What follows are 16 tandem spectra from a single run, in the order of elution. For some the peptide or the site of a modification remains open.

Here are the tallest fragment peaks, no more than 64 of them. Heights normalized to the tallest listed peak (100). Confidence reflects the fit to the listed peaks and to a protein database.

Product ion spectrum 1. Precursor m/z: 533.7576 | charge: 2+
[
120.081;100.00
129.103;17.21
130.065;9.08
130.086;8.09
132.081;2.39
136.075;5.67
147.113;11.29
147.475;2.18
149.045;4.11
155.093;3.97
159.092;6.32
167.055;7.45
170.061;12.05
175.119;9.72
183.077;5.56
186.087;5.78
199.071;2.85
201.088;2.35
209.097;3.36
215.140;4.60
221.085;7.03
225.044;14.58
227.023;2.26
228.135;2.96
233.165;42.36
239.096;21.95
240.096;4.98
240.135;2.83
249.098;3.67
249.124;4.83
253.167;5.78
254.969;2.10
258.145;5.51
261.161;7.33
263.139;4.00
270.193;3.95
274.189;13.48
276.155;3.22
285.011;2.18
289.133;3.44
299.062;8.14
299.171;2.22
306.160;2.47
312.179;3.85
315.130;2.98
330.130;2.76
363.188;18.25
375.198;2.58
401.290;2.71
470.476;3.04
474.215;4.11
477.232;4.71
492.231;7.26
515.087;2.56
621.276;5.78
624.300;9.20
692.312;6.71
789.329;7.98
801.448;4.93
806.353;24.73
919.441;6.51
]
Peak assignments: {"y1 +K": 147.113, "y2 +E": 276.155, "y3 +S": 363.188, "y4 +E": 492.231, "y5 +E": 621.276, "y6 +A": 692.312, "y7 +N": 806.353, "y8 +L": 919.441, "b2 +FL": 261.161, "y1-H2O": 129.103, "y1-NH3": 130.086, "y2-H2O": 258.145, "y4-H2O": 474.215, "y7-NH3": 789.329, "a2": 233.165, "int(AE-H2O)": 183.077, "int(NA)": 186.087, "int(AE)": 201.088, "int(LN)": 228.135, "int(LNA)": 299.171, "int(NAE)": 315.130, "int(AEE)": 330.130, "imm. F": 120.081}
Potential peptides:
#1 FLNAEESEK: almost certain, 99%
Modified residues: none
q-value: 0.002

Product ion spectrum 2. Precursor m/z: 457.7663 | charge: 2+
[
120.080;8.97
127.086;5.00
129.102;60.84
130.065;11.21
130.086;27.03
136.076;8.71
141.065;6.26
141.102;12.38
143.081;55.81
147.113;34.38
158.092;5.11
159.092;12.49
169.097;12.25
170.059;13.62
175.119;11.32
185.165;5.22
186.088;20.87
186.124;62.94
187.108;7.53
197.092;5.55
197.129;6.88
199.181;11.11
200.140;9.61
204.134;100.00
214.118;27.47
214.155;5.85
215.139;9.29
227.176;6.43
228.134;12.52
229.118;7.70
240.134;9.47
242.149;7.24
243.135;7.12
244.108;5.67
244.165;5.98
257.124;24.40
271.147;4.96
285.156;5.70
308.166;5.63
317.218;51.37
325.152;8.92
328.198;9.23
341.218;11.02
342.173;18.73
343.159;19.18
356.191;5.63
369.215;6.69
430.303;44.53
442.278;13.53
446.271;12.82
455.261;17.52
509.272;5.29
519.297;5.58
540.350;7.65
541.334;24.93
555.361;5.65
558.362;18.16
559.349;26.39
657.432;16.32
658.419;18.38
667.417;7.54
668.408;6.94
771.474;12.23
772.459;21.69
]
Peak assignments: {"y1 +K": 147.113, "y2 +G": 204.134, "y3 +I": 317.218, "y4 +L": 430.303, "y5 +Q": 558.362, "y6 +V": 657.432, "y7 +N(+0.98)": 772.459, "b2 +AA": 143.081, "y1-H2O": 129.102, "y1-NH3": 130.086, "y2-H2O": 186.124, "y2-NH3": 187.108, "y5-NH3": 541.334, "int(VQL)": 341.218, "int(N(+0.98)VQ)": 343.159}
Potential peptides:
#1 AAN(+0.98)VQLIGK: about even, 45%
#2 AANVQLIGK with an M+1 precursor: about even, 40%
#3 AANVQ(+0.98)LIGK: less likely, 15%

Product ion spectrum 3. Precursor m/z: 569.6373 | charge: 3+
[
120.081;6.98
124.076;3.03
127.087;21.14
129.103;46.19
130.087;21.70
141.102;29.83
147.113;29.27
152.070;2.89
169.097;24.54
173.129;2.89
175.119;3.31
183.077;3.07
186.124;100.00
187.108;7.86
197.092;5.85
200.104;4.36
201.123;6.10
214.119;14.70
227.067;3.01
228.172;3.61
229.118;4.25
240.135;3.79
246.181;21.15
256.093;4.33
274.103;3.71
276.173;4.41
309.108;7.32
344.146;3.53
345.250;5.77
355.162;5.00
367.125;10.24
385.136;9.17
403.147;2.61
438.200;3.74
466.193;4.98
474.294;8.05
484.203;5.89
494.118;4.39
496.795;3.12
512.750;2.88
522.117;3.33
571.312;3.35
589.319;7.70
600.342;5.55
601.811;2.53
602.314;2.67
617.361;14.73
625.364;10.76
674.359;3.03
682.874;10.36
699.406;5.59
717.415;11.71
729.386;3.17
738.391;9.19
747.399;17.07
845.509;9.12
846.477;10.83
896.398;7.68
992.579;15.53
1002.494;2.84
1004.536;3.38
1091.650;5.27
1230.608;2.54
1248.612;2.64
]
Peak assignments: {"y1 +K": 147.113, "y2 +V": 246.181, "y3 +V": 345.250, "y3^2+": 173.129, "y4 +E": 474.294, "y5 +D": 589.319, "y6 +K": 717.415, "y7 +K": 845.509, "y8 +F": 992.579, "y8^2+": 496.795, "y9 +V": 1091.650, "y11^2+ +GT": 625.364, "y12^2+ +N(+0.98)": 682.874, "y13^2+ +E": 747.399, "b2 +NV": 214.119, "y1-H2O": 129.103, "y1-NH3": 130.087, "y2-H2O": 228.172, "y5-H2O": 571.312, "y6-H2O": 699.406, "y12-NH3^2+": 674.359, "y13-H2O^2+": 738.391, "b2-NH3": 197.092, "a2": 186.124, "int(TV)": 201.123, "int(VE)": 229.118, "int(N(+0.98)GT-H2O)": 256.093, "int(N(+0.98)GT)": 274.103, "int(FK)": 276.173, "int(VEN(+0.98))": 344.146, "int(EN(+0.98)GT)": 403.147, "imm. F": 120.081}
Potential peptides:
#1 NVEN(+0.98)GTVFKKDEVVK: highly likely, 90%
Modified residues: deamidation on N4

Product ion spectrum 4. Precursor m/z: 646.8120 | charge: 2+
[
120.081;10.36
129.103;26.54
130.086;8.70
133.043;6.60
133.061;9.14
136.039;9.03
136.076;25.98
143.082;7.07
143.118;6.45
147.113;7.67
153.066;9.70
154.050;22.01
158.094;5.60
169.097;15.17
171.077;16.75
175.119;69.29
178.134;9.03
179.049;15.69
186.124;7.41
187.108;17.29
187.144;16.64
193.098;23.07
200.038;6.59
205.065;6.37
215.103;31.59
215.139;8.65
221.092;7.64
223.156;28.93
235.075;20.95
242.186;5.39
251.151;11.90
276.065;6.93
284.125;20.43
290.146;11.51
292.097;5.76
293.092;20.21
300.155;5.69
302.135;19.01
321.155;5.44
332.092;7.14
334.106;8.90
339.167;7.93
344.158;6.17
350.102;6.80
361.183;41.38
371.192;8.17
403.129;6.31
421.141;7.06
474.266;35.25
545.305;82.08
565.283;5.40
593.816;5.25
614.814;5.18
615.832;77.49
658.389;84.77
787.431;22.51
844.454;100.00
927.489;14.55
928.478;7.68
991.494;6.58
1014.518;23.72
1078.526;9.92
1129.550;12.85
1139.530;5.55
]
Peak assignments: {"y1 +R": 175.119, "y2 +D": 290.146, "y3 +A": 361.183, "y4 +L": 474.266, "y5 +A": 545.305, "y6 +I": 658.389, "y7 +E": 787.431, "y8 +G": 844.454, "y9 +M(+15.99)": 991.494, "y10 +S": 1078.526, "b2 +VD": 215.103, "b3 +S": 302.135, "y1-NH3": 158.094, "y3-NH3": 344.158, "y9-CH4SO": 927.489, "y10-CH4SO": 1014.518, "y11-CH4SO": 1129.550, "b3-H2O": 284.125, "a2": 187.108, "precursor-CH4SO^2+": 614.814, "int(M(+15.99)G)": 205.065, "int(SM(+15.99))": 235.075, "int(SM(+15.99)G)": 292.097, "int(GEI)": 300.155, "int(DSM(+15.99)-H2O)": 332.092, "int(M(+15.99)GE)": 334.106, "int(DSM(+15.99))": 350.102, "int(GEIA)": 371.192, "int(SM(+15.99)GE)": 421.141}
Potential peptides:
#1 VDSM(+15.99)GEIALADR: more likely than not, 75%
#2 something else: less likely, 25%

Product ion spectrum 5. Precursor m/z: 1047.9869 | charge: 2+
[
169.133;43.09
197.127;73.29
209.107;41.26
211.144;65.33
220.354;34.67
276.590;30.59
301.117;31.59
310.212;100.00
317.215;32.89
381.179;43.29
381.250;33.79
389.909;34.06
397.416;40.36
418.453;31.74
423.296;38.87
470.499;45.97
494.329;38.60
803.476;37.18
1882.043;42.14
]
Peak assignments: {"y3 +M(+15.99)SK": 381.179, "b2 +IP": 211.144, "b3 +V": 310.212, "b4 +I": 423.296, "b5 +A": 494.329, "int(PVIA)": 381.250}
Potential peptides:
#1 IPVIAGTGNNC(+57.02)TQSSVDM(+15.99)SK: highly likely, 85%
#2 something else: less likely, 15%
Modified residues: carbamidomethylation on C11 and oxidation on M18
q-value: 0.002

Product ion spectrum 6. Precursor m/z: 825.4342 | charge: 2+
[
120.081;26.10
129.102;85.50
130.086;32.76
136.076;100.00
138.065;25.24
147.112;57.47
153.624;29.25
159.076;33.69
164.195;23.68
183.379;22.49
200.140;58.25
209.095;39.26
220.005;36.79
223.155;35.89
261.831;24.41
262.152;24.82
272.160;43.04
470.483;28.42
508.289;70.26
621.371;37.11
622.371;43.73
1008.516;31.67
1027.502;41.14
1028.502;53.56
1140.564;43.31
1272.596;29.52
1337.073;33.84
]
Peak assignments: {"y1 +K": 147.112, "y9": 1027.502, "y10 +I": 1140.564, "b2 +TG": 159.076, "b3 +L": 272.160, "b5 +VH": 508.289, "b6 +I": 621.371, "y1-H2O": 129.102, "y1-NH3": 130.086, "imm. Y": 136.076, "b6 isotope": 622.371, "y9 isotope": 1028.502}
Potential peptides:
#1 TGLVHISEVSDTYVK with an M+2 precursor: highly likely, 90%
Modified residues: none
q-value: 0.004

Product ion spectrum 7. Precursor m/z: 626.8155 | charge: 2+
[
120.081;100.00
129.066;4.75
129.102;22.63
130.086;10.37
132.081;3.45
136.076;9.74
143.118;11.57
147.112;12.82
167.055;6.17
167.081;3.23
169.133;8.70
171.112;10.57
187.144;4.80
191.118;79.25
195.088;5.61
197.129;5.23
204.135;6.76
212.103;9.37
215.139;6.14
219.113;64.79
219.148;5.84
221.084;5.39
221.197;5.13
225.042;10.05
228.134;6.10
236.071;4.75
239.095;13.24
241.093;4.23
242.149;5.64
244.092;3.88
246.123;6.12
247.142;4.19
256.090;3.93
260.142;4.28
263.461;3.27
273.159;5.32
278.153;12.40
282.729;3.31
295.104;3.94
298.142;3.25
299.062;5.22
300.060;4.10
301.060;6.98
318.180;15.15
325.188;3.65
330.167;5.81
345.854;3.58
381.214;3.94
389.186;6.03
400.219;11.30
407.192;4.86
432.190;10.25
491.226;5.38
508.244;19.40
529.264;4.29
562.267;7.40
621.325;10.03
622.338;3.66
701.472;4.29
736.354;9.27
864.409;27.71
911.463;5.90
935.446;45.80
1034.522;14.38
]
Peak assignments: {"y1 +K": 147.112, "y2 +M": 278.153, "y3 +E": 407.192, "y4 +T": 508.244, "y5 +I": 621.325, "y6 +D": 736.354, "y8 +GA": 864.409, "y9 +A": 935.446, "y10 +V": 1034.522, "b2 +AF": 219.113, "b3 +V": 318.180, "y1-H2O": 129.102, "y1-NH3": 130.086, "y2-H2O": 260.142, "y3-H2O": 389.186, "a2": 191.118, "int(AG)": 129.066, "int(VA-CO)": 143.118, "int(VA)": 171.112, "int(IT-CO)": 187.144, "int(IT-H2O)": 197.129, "int(IT)": 215.139, "int(FV-CO)": 219.148, "int(VAG)": 228.134, "int(GAD)": 244.092, "int(FV)": 247.142, "int(DIT)": 330.167, "imm. F": 120.081}
Potential peptides:
#1 AFVAGADITEMK: more likely than not, 75%
#2 something else: less likely, 25%

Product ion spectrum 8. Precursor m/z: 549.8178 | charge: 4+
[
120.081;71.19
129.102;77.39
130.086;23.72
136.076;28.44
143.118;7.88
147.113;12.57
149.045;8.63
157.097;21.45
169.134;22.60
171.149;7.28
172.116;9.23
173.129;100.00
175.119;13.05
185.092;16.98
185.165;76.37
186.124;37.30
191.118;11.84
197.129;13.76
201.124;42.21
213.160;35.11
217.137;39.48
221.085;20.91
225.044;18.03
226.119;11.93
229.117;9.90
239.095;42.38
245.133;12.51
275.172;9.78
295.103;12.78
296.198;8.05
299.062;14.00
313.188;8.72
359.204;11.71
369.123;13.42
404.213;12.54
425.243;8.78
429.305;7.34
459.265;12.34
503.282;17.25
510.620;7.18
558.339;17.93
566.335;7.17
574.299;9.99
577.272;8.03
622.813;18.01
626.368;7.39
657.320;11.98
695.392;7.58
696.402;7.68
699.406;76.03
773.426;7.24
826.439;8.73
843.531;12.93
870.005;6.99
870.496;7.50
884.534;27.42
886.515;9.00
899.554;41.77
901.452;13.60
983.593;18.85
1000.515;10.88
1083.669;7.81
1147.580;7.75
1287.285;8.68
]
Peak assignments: {"y1 +K": 147.113, "y3 +GA": 275.172, "y4 +E": 404.213, "y5 +V": 503.282, "y7 +PV": 699.406, "y9 +GK": 884.534, "y10 +V": 983.593, "b2 +VL": 213.160, "b9": 1000.515, "y1-H2O": 129.102, "y1-NH3": 130.086, "y2-NH3": 201.124, "a2": 185.165, "int(PVV)": 296.198, "int(PVVE)": 425.243}
Potential peptides:
#1 VLMINKDEGLVVGKPVVEGAK with an M+1 precursor: almost certain, 99%
Modified residues: none
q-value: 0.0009

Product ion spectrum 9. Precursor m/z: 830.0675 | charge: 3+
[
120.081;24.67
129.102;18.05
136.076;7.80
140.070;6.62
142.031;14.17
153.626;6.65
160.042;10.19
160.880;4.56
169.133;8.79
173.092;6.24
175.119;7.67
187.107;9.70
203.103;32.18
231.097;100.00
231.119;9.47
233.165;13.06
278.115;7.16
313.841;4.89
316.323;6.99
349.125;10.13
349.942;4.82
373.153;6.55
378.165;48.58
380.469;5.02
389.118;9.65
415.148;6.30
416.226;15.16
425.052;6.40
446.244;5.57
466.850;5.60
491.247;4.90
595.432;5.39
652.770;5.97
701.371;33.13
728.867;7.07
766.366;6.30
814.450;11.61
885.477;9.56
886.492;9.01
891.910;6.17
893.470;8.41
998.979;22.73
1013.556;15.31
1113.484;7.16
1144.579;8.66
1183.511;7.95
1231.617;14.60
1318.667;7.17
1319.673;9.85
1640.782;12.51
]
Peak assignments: {"y1 +R": 175.119, "y8": 701.371, "y9 +I": 814.450, "y10 +A": 885.477, "y12 +GA": 1013.556, "y13 +M": 1144.579, "y14 +S": 1231.617, "y15 +S": 1318.667, "y21^2+": 998.979, "b2 +TE": 231.097, "b3 +F": 378.165, "b4 +I": 491.247, "y19-H2O^2+": 891.910, "a2": 203.103, "imm. F": 120.081, "y15 isotope": 1319.673}
Potential peptides:
#1 TEFIPVESEHSSMGAAIGAQAAGAR with an M+1 precursor: highly likely, 90%
Modified residues: none
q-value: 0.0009

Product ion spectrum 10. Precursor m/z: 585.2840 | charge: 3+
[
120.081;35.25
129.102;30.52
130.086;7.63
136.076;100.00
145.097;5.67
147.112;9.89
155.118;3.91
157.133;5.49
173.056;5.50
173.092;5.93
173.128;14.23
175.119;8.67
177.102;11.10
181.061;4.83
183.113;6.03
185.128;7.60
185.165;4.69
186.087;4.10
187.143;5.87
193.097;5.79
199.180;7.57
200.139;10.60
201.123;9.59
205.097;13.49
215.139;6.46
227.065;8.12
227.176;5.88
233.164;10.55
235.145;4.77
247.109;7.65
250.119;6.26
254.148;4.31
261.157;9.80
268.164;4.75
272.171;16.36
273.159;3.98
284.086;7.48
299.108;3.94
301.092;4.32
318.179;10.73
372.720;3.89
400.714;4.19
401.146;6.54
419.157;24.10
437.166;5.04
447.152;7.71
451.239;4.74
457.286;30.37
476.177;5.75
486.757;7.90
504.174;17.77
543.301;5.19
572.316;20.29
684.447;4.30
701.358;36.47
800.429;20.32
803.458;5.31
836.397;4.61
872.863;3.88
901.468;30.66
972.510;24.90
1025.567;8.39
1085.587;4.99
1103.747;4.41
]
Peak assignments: {"y1 +R": 175.119, "y2 +P": 272.171, "y4 +GK": 457.286, "y5 +D": 572.316, "y6 +E": 701.358, "y7 +V": 800.429, "y7^2+": 400.714, "y8 +T": 901.468, "y8^2+": 451.239, "y9 +A": 972.510, "y9^2+": 486.757, "y10 +L": 1085.587, "y10^2+": 543.301, "b2-H2O": 227.065, "b3-H2O": 284.086, "b4-H2O": 447.152, "b5-H2O": 504.174, "int(AT-CO)": 145.097, "int(LA-CO)": 157.133, "int(N(+0.98)G)": 173.056, "int(AT)": 173.092, "int(TV-CO)": 173.128, "int(GF-CO)": 177.102, "int(TV-H2O)": 183.113, "int(LA)": 185.128, "int(TV)": 201.123, "int(GF)": 205.097, "int(FL-CO)": 233.164, "int(FL)": 261.157, "int(GFL)": 318.179, "imm. F": 120.081, "imm. Y": 136.076}
Potential peptides:
#1 EN(+0.98)GYGFLATVEDGKPR: highly likely, 90%
Modified residues: deamidation on N2

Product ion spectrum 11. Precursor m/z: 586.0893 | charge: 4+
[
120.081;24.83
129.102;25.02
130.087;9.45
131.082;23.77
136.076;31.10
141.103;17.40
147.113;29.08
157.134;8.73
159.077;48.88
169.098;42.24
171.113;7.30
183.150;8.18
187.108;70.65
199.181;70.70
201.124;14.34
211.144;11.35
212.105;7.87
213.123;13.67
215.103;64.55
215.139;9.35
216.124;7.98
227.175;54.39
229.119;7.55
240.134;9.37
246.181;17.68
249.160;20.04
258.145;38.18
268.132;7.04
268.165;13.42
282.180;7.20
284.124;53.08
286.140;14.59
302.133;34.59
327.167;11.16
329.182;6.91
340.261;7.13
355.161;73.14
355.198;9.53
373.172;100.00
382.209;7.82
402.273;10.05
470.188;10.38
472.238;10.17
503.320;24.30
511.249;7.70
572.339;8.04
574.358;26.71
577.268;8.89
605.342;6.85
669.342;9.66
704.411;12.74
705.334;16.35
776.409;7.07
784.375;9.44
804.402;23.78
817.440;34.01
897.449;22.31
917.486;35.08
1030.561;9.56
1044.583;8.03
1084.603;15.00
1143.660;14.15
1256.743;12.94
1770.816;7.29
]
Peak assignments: {"y1 +K": 147.113, "y2 +V": 246.181, "y4 +GV": 402.273, "y5 +T": 503.320, "y6 +A": 574.358, "y8 +NE": 817.440, "y11 +PAV": 1084.603, "b2 +LL": 227.175, "b3 +L": 340.261, "b9": 1044.583, "b10 +V": 1143.660, "b10^2+": 572.339, "b11 +I": 1256.743, "y1-H2O": 129.102, "y1-NH3": 130.087, "b13-NH3^2+": 704.411, "a2": 199.181, "int(TGV-H2O)": 240.134, "int(TGV)": 258.145, "int(PAV)": 268.165, "int(IPA)": 282.180, "int(EAT-H2O)": 284.124, "int(EAT)": 302.133, "int(ATGV)": 329.182, "int(PAVN)": 382.209, "int(PAVNE)": 511.249, "int(PNVHEQ)": 705.334}
Potential peptides:
#1 LLLPNVHEQVIPAVNEATGVVK with an M+1 precursor: almost certain, 99%
Modified residues: none
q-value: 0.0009

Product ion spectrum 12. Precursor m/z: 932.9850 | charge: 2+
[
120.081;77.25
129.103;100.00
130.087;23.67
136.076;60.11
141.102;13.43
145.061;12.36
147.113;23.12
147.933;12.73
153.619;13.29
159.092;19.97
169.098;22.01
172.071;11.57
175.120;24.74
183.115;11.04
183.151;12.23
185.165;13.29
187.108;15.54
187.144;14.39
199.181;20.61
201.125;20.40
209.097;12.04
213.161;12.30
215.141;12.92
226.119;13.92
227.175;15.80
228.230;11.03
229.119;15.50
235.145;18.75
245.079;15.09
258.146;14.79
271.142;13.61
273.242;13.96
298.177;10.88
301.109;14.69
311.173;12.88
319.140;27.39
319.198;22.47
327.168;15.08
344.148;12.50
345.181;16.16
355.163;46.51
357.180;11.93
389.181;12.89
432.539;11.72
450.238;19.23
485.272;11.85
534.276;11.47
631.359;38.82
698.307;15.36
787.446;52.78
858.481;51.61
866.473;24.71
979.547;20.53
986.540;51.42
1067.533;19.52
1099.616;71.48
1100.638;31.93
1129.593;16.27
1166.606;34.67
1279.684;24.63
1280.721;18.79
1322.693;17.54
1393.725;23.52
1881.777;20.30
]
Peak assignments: {"y1 +K": 147.113, "y3 +AT": 319.198, "y4 +M": 450.238, "y8": 866.473, "y9 +L": 979.547, "y12 +DDL": 1322.693, "y13 +A": 1393.725, "b2 +VS": 187.108, "y1-H2O": 129.103, "y1-NH3": 130.087, "b2-H2O": 169.098}
Potential peptides:
#1 VSN(+0.98)GIADDLLTTTIMATK: highly likely, 85%
#2 VSNGIADDLLTTTIMATK with an M+1 precursor: less likely, 5%
Modified residues: deamidation on N3

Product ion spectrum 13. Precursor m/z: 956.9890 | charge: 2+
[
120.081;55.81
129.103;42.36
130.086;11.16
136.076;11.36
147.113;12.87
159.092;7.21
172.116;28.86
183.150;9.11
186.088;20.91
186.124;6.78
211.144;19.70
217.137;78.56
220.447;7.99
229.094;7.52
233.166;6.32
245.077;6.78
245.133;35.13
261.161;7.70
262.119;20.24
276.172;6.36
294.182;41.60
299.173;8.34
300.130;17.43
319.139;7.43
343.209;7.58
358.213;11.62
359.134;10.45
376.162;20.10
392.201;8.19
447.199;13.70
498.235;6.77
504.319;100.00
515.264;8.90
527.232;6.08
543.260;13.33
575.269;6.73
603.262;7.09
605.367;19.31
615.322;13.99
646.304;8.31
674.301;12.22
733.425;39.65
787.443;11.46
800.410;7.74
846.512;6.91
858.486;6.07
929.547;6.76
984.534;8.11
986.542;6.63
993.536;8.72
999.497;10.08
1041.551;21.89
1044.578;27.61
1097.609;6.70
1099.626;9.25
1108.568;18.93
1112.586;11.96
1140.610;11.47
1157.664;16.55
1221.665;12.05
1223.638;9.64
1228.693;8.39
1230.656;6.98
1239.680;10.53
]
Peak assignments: {"y1 +K": 147.113, "y2 +F": 294.182, "y4 +PL": 504.319, "y5 +T": 605.367, "y7 +GA": 733.425, "y8 +I": 846.512, "y10 +DM(+15.99)": 1108.568, "y11 +I": 1221.665, "b2 +MI": 245.133, "b3 +F": 392.201, "y1-H2O": 129.103, "y1-NH3": 130.086, "y2-H2O": 276.172, "y9-CH4SO": 929.547, "y10-CH4SO": 1044.578, "y11-CH4SO": 1157.664, "y12-CH4SO": 1228.693, "b5-NH3": 603.262, "b6-NH3": 674.301, "a2": 217.137, "int(PL-CO)": 183.150, "int(NA)": 186.088, "int(PL)": 211.144, "int(NN)": 229.094, "int(IF-CO)": 233.166, "int(IF)": 261.161, "int(FN)": 262.119, "int(NAI)": 299.173, "int(NNA)": 300.130, "int(PLF)": 358.213, "int(FNN)": 376.162, "int(FNNA)": 447.199, "imm. F": 120.081}
Potential peptides:
#1 MIFNNAIDM(+15.99)IGATPLFK with an M+1 precursor: almost certain, 98%
Modified residues: oxidation on M9
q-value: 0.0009

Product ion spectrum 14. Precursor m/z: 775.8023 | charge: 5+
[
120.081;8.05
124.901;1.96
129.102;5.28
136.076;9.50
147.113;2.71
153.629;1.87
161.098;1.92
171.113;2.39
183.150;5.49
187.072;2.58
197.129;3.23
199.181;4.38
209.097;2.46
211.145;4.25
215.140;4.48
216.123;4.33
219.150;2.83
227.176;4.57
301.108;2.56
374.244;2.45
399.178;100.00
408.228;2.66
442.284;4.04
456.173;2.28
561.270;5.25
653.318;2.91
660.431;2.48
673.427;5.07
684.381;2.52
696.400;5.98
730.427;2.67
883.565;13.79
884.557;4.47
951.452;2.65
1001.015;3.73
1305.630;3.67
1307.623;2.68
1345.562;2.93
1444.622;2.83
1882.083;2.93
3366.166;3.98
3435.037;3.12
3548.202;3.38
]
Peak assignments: {"y8": 951.452, "y11 +PWA": 1305.630, "y11^2+": 653.318, "y17^2+": 1001.015, "b2 +IL": 227.176, "b3 +F": 374.244, "a2": 199.181, "imm. F": 120.081, "imm. Y": 136.076}
Potential peptides:
#1 ILFVPDENLAGYVAEQIPDKEIIPWAGHC(+57.02)ITHAR with an M+2 precursor: about even, 55%
#2 something else: about even, 45%

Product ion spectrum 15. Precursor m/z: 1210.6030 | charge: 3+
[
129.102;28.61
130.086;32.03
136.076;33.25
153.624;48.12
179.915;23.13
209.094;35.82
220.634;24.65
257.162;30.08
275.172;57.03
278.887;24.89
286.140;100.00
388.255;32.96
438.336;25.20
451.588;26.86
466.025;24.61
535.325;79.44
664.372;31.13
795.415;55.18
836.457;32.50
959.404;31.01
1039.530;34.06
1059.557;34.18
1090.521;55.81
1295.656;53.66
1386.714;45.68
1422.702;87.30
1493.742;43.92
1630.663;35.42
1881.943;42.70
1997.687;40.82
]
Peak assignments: {"y2 +QK": 275.172, "y3 +I": 388.255, "y4 +F": 535.325, "y5 +E": 664.372, "y6 +M": 795.415, "y12": 1422.702, "y13 +A": 1493.742, "b3 +VAD": 286.140, "b10": 1090.521, "b26^2+": 1295.656, "y1-H2O": 129.102, "y1-NH3": 130.086, "y2-H2O": 257.162, "imm. Y": 136.076}
Potential peptides:
#1 VADMITSSERPVVYSGGGTIIAGAQEELMEFIQK with an M+3 precursor: highly likely, 90%
Modified residues: none
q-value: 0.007

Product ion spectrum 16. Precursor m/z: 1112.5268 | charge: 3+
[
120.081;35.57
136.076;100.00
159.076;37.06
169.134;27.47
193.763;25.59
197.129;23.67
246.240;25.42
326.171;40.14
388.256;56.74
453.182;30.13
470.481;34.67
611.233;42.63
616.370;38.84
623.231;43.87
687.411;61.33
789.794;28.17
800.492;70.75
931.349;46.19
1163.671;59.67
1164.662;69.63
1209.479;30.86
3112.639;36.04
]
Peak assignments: {"y4": 388.256, "y6 +VE": 616.370, "y7 +A": 687.411, "y8 +I": 800.492, "y11 +SYI": 1163.671, "b8": 931.349, "b6-CH4SO": 623.231, "int(GT)": 159.076, "int(PV-CO)": 169.134, "int(PV)": 197.129, "int(PVE)": 326.171, "imm. F": 120.081, "imm. Y": 136.076}
Potential peptides:
#1 YGMM(+15.99)GMPFPVEYGGSGTDYLSYIIAVEGLAK with an M+3 precursor: less likely, 20%
#2 YGM(+15.99)MGMPFPVEYGGSGTDYLSYIIAVEGLAK with an M+3 precursor: less likely, 20%
#3 YGMMGM(+15.99)PFPVEYGGSGTDYLSYIIAVEGLAK with an M+3 precursor: less likely, 20%
#4 something else: about even, 40%

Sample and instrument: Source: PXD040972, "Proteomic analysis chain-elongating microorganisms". A chain-elongating enrichment culture dominated by Clostridium kluyveri was grown in batch bioreactors with ethanol as the only substrate (or with added acetate or butyrate) to test whether the catabolic stoichiometry shifts, for example to direct ethanol-to-hexanoate conversion. Whole-cell shotgun proteomics compared biomass from the inoculum with samples taken at the start of later metabolic phases of the ethanol-only batch, each injected in technical replicate. Sample details: organism: Clostridium kluyveri-dominated enrichment culture; material: cell pellet; medium: mineral medium. Cleavage enzyme: trypsin. The peptide ions were fragmented by HCD; the mass spectrometer was Q Exactive.